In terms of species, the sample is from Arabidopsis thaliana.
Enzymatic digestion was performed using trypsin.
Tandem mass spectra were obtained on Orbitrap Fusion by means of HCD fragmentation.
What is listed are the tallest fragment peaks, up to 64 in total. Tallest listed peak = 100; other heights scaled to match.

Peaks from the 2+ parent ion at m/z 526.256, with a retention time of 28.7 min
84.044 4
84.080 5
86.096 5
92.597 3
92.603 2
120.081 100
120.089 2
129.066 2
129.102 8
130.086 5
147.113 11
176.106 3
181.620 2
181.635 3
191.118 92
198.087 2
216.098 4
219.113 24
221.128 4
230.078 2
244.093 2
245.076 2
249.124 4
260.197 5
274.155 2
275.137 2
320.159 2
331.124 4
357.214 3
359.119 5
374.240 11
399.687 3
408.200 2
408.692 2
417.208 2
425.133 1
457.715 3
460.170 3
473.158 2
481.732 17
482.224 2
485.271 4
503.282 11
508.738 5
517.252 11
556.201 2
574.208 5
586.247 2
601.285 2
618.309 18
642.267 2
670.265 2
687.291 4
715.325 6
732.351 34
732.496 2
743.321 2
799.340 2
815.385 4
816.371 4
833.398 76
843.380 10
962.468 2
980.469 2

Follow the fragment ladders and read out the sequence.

Precursor m/z 526.256 at 2+ works out to 1050.497 Da neutral mass.

The y series is read from the C-terminus and starts from water plus a proton (19.018):
y1 147.113: +128.095 = K
y2 260.197: +113.084 = L/I
y3 374.240: +114.043 = N
y4 503.282: +129.042 = E
y5 618.309: +115.027 = D
y6 732.351: +114.042 = N
y7 833.398: +101.047 = T
y8 980.469: +147.071 = F
Delta mass, final y ion to intact peptide (MH+): 71.04 = A

b series, N-terminal residue first, counted from a proton (1.007):
b2 219.113: +218.106 = a mass that would fit A + F
b3 320.159: +101.046 = T

It matches AFTNDENLK, which is 1050.498 Da by calculation. Telling L from I takes more than these masses.

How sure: very high, 99%
Fragment assignments: immonium E-H2O (84.044) | immonium K-NH3 (84.080) | immonium L/I (86.096) | immonium F (120.081) | y1-H2O (129.102) | y1-NH3 (130.086) | y1 (147.113) | a2 (191.118) | int. TN-H2O (198.087) | int. TN (216.098) | b2 (219.113) | int. FT-CO (221.128) | int. ND (230.078) | int. EN (244.093) | int. DE (245.076) | int. FT (249.124) | y2 (260.197) | b3 (320.159) | int. TND (331.124) | y3-NH3 (357.214) | int. NDE (359.119) | y3 (374.240) | y7-H2O++ (408.200) | y7-NH3++ (408.692) | int. TNDE (460.170) | int. NDEN (473.158) | y8-H2O++ (481.732) | y8-NH3++ (482.224) | y4-H2O (485.271) | y4 (503.282) | precursor-H2O++ (517.252) | y5-NH3 (601.285) | y5 (618.309) | y6-NH3 (715.325) | y6 (732.351) | y7-H2O (815.385) | y7-NH3 (816.371) | y7 (833.398) | y8 (980.469)